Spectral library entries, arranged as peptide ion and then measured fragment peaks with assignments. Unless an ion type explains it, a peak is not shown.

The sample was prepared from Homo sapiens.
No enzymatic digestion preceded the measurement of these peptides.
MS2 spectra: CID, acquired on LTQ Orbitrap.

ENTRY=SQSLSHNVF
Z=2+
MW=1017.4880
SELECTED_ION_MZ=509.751
#mass|I(rel)|label
166.086|20|y1+
216.097|17|b2+
398.202|5|b4-H2O+
418.205|25|b8-H2O++
418.701|17|b8-NH3++
427.211|66|b8++
500.744|34|precursor-H2O++
603.288|12|y5+
716.372|7|y6+
754.345|8|b7+
785.394|4|y7-H2O+
803.403|44|y7+
836.384|9|b8-NH3+
853.415|100|b8+
Conf.: secure

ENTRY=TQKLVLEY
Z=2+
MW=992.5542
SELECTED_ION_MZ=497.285
#mass|I(rel)|label
182.081|38|y1+
230.113|20|b2+
293.113|35|y2-H2O+
311.123|6|y2+
397.742|8|b7-H2O++
406.747|38|b7++
424.208|22|y3+
471.293|6|b4+
488.281|30|precursor-H2O++
488.776|13|precursor-NH3++
523.277|4|y4+
570.361|38|b5+
636.362|7|y5+
683.446|51|b6+
764.456|60|y6+
812.488|100|b7+
Conf.: secure

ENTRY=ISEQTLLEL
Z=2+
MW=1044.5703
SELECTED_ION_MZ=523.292
#mass|I(rel)|label
187.144|1|int(TL-CO)
197.128|5|int(TL-H2O)
215.139|3|int(TL)
243.133|45|y2-H2O+
261.144|20|y2+
330.165|2|b3+
356.217|3|y3-H2O+
374.227|62|y3+
457.266|2|int(TLLE)
458.223|9|b4+
487.311|10|y4+
514.286|33|precursor-H2O++
541.259|2|b5-H2O+
559.271|10|b5+
570.346|2|y5-H2O+
588.359|12|y5+
654.345|15|b6-H2O+
672.355|82|b6+
716.418|2|y6+
767.429|19|b7-H2O+
785.439|67|b7+
896.471|15|b8-H2O+
914.481|100|b8+
1045.576|1|precursor+
Conf.: secure

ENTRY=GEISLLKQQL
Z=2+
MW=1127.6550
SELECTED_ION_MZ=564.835
#mass|I(rel)|label
242.149|9|y2-H2O+
243.133|36|y2-NH3+
260.160|8|y2+
300.155|12|b3+
369.175|16|b4-H2O+
371.191|10|y3-NH3+
387.186|8|b4+
463.288|9|y8-NH3++
471.801|15|y8++
482.260|42|b5-H2O+
490.284|10|b9-H2O++
499.286|100|b9++
500.269|35|b5+
516.313|87|y4+
555.827|21|precursor-H2O++
556.320|37|precursor-NH3++
595.345|27|b6-H2O+
612.375|15|y5-NH3+
613.354|63|b6+
629.397|96|y5+
741.454|12|b7+
742.482|20|y6+
812.484|9|y7-NH3+
829.513|39|y7+
997.565|10|b9+
Conf.: secure